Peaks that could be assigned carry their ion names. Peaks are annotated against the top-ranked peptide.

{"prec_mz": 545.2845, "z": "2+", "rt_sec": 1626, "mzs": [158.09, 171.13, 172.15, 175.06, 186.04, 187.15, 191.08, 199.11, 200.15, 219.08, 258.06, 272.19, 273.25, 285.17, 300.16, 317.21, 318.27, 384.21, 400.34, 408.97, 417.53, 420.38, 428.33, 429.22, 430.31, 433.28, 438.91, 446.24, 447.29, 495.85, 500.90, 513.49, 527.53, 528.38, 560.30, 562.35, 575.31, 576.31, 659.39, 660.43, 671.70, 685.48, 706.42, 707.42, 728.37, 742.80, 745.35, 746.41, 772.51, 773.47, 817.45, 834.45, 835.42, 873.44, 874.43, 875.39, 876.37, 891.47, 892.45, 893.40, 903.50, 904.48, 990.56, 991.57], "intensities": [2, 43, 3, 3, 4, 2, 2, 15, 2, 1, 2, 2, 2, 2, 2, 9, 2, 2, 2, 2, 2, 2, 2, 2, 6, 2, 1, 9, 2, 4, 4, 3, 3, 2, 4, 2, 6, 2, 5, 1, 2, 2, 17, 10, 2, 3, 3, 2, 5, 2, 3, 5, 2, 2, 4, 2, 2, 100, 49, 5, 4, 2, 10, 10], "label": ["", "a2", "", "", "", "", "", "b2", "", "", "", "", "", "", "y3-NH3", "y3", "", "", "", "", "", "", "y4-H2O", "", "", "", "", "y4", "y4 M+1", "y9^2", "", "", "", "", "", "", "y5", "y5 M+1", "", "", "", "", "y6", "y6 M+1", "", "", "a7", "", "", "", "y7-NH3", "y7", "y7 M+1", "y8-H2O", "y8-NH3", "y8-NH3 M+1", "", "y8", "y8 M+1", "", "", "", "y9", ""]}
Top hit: VVGQMEEGLK
Assignment confidence: very strong
PTMs: none
Molecular formula: C46H80N12O16S
Precursor error: +0.8 ppm
Intensity explained: 73%
Cleavages seen: 7 of 9
Neutral mass: 1088.554 Da
Residues the ladder does not order: G8-K10

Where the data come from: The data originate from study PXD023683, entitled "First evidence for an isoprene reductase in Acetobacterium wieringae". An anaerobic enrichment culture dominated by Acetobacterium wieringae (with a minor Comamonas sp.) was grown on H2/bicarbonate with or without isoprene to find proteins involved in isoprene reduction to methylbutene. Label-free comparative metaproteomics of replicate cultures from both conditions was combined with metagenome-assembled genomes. Proteins were subjected to digestion with trypsin. Note that the data were acquired on Orbitrap Fusion Lumos with HCD fragmentation. Fragment masses are of low resolution, good to about 0.5 m/z.